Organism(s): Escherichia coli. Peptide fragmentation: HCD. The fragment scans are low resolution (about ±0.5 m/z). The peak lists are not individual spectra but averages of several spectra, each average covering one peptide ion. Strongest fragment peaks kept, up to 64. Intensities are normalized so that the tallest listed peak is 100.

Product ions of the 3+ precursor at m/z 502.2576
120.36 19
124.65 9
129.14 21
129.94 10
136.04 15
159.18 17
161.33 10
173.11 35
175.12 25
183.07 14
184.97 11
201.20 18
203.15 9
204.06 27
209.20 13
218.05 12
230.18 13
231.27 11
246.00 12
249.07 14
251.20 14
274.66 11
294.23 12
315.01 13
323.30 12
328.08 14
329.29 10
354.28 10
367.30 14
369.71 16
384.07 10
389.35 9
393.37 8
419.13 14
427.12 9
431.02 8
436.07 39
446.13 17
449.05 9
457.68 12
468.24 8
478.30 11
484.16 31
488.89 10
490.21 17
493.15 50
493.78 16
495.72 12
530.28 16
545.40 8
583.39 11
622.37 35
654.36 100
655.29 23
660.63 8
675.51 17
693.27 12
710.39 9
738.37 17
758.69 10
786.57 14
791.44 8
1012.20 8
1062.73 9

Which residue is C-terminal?
Arginine, symbol R.

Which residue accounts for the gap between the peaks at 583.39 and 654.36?
Taking the difference yields 70.97, in agreement with alanine (A), residue mass 71.04.

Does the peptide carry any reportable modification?
No modification to report.

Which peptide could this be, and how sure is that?
YLAENFIAFFNR
Assignment confidence: 0.99

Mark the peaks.
m/z 654.36: y5
m/z 436.07: y3
m/z 175.12: y1
m/z 655.29: y5 isotope
m/z 738.37: b6
m/z 369.71: b6^2+
m/z 136.04: Y immonium
m/z 457.68: y7^2+
m/z 583.39: y4

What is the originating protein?
Probable protein kinase UbiB (ubiB, P0A6A0), residues 324 to 335.

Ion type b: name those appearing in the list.
b6.

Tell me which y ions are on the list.
y1, y3, y4, y5 and y7.

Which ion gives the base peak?
The annotation at m/z 654.36 is y5, which stands for the last 5 residues (AFFNR), charge 1+.